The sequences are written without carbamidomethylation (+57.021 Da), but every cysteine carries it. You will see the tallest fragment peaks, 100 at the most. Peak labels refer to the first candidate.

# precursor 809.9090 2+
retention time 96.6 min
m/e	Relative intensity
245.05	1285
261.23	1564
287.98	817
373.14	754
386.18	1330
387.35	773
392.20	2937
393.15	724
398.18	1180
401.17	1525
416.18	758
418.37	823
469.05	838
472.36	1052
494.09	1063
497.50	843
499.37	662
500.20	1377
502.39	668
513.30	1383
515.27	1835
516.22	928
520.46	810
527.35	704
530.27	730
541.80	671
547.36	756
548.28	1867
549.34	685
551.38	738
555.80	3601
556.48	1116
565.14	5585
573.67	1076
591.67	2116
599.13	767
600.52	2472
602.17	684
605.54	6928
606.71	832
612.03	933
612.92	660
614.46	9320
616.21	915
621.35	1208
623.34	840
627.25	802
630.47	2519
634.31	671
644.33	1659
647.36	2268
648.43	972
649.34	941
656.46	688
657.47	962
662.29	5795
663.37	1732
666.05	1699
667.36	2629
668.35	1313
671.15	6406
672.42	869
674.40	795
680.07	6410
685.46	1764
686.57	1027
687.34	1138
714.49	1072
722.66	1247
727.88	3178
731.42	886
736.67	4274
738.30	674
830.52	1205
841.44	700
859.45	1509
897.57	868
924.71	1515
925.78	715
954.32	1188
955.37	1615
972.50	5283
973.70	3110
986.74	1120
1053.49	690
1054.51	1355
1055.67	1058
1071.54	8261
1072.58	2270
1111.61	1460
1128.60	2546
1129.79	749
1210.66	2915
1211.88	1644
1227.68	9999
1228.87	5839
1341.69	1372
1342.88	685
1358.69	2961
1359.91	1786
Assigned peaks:
mz,ion
261.23,y2
392.20,y3
548.28,y5
647.36,y6
398.18,b3
513.30,b4
685.46,b6
859.45,b8
972.50,b9
1071.54,b10
1128.60,b11
1227.68,b12
614.46,b12²⁺
1358.69,b13
680.07,b13²⁺
736.67,b14²⁺
530.27,y5-H2O
667.36,b6-H2O
841.44,b8-H2O
955.37,b9-NH3
1053.49,b10-H2O
1054.51,b10-NH3
1111.61,b11-NH3
1210.66,b12-NH3
1341.69,b13-NH3
393.15,y3 iso1
549.34,y5 iso1
648.43,y6 iso1
686.57,b6 iso1
973.70,b9 iso1
1055.67,b10-NH3 iso1
1072.58,b10 iso1
1129.79,b11 iso1
1228.87,b12 iso1
1342.88,b13-NH3 iso1
Putative peptide: QIRN(+0.98)GDSSIVGVMIE - fairly high, 95%
PTMs: deamidation on N4
Elemental formula: C67H115N19O25S
Calculated mass: 1617.8032 Da
Precursor error: +0.1 ppm
Matched intensity: 50%
Bonds covered: 10 of 14
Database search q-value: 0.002
Residues the ladder does not order: Q1-R3, G5-D6

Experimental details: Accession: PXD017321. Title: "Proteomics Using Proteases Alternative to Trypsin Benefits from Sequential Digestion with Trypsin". Sample organism: Schizosaccharomyces pombe OY26. Experimental condition: strain: oy26; material: whole cell lysate; extract: in-gel digest with GluC. Digestion: Glu-C. The measurements used LTQ Orbitrap Elite as the mass spectrometer and CID for fragmentation. Fragment tolerance: 0.5 m/z.